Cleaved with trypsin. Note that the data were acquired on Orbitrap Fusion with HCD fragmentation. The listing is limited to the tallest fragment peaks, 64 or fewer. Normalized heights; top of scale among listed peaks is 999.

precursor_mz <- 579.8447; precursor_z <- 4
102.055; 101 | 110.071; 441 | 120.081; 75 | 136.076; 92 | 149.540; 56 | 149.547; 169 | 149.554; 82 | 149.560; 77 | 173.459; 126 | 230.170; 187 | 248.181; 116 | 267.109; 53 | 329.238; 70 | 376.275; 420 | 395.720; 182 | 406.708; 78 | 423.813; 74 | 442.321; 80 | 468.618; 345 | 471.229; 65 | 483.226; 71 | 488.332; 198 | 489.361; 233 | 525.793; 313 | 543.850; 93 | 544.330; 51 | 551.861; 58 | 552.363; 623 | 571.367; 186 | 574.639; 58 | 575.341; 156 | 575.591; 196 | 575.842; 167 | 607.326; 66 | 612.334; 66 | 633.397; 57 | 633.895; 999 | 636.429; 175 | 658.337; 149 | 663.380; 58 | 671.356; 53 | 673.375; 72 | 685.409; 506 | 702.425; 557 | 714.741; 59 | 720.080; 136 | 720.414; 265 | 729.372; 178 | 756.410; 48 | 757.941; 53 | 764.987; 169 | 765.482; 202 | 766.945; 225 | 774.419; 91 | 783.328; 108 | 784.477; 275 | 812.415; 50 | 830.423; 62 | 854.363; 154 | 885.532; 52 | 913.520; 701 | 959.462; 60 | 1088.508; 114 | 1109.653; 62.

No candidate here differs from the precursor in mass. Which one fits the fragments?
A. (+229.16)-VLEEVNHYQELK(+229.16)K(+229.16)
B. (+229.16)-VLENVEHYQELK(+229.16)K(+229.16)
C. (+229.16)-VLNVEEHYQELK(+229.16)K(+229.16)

B.

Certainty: 95%
Ions assigned: 102.055 imm. E; 110.071 imm. H; 136.076 imm. Y; 230.170 intact tag; 267.109 int(EH); 329.238 b1; 376.275 y1; 423.813 y3^2; 442.321 b2; 468.618 y7^3; 488.332 y4^2; 525.793 b7^2; 543.850 y5-17^2; 552.363 y5^2; 571.367 b3; 575.341 precursor-18^4; 575.591 precursor-17^4; 575.842 precursor-17^4+i; 607.326 b8^2; 633.895 y6^2; 663.380 y12^3; 671.356 b9^2; 685.409 b4; 702.425 y7^2; 757.941 y8-18^2; 766.945 y8^2; 784.477 b5; 913.520 b6